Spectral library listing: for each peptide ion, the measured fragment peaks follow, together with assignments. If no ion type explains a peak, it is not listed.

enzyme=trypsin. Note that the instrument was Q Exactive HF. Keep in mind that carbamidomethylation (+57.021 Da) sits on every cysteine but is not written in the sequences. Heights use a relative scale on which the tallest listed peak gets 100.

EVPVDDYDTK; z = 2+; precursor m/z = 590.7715
952.422	59 "y8"
855.367	48 "y7"
756.303	82 "y6"
705.268	47 "internal PVDDYD"
641.273	24 "y5"
526.248	20 "y4"
476.715	40 "y8++"
427.181	18 "internal PVDD"
394.125	5 "internal DDY"
363.183	10 "y3"
312.154	18 "internal PVD"
248.159	67 "y2"
230.149	12 "y2-H2O"
229.118	13 "b2"
201.122	100 "a2"
197.127	24 "internal VP"
169.133	77 "internal VP-CO"
Confidence: almost certain

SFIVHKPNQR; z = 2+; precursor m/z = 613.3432
878.499	34 "y7"
779.429	69 "y6"
642.367	61 "y5"
514.272	100 "y4"
497.244	7 "y4-NH3"
439.753	7 "y7++"
390.217	10 "y6++"
348.190	34 "b3"
303.176	5 "y2"
266.161	29 "internal HK"
237.133	7 "internal VH"
235.107	57 "b2"
207.112	42 "a2"
175.118	5 "y1"
Confidence: almost certain